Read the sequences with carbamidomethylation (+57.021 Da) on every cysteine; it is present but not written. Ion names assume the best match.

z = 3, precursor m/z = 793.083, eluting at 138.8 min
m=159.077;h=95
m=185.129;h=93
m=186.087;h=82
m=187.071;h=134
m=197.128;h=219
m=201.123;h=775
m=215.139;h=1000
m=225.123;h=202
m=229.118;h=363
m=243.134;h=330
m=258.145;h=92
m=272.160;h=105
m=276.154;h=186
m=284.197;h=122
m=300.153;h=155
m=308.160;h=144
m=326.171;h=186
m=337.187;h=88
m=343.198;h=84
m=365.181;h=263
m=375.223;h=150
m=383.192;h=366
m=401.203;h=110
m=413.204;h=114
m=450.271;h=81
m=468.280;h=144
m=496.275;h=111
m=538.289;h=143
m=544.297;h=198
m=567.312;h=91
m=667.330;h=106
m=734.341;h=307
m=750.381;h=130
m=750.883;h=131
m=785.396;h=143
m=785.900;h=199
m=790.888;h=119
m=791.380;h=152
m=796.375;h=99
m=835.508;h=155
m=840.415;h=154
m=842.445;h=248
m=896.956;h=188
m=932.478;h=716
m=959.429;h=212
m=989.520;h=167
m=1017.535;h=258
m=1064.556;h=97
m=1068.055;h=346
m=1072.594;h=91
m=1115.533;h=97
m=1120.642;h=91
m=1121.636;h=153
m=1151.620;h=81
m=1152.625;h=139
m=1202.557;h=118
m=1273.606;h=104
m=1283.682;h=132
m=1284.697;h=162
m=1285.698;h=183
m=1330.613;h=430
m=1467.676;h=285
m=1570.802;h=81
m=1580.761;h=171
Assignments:
276.15: y2
375.22: y3
538.29: y4
667.33: y5
796.38: y6
959.43: y7
1115.53: y9
1202.56: y10
1273.61: y11
1330.61: y12
1467.68: y13
734.34: y13^2+
1580.76: y14
790.89: y14^2+
840.42: y15^2+
896.96: y16^2+
932.48: y17^2+
1017.54: y19^2+
1068.06: y20^2+
243.13: b2
401.20: b4
258.15: y2-18
225.12: b2-18
326.17: b3-18
383.19: b4-18
496.28: b5-18
567.31: b6-18
215.14: a2
159.08: TG internal
185.13: IA internal
201.12: VE-28 internal
229.12: VE internal
272.16: LTG internal
284.20: ALV internal
343.20: TGIA internal
Interpretation: ELTGIALVLHGASGVYEEYVEK
Match confidence: confident
Mods: none
Elemental formula: C108H169N25O35
Explained intensity: 67%
Backbone bonds with an ion: 18 of 21
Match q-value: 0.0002
Taxon: Aquifex aeolicus
Measured neutral mass: 2376.227 Da
Residues whose order the peaks leave open: E1-L2, G14-V15, E21-K22

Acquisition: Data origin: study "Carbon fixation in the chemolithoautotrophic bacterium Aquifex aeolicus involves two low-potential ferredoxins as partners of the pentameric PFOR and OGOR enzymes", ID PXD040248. The sample under study is from Aquifex aeolicus. Sample details: strain: VF5; material: cells; medium: SME mineral medium with H2/CO2 and thiosulfate; time: late exponential phase; extract: soluble fraction. For digestion, trypsin was used. Fragmentation: HCD; instrument: Q Exactive.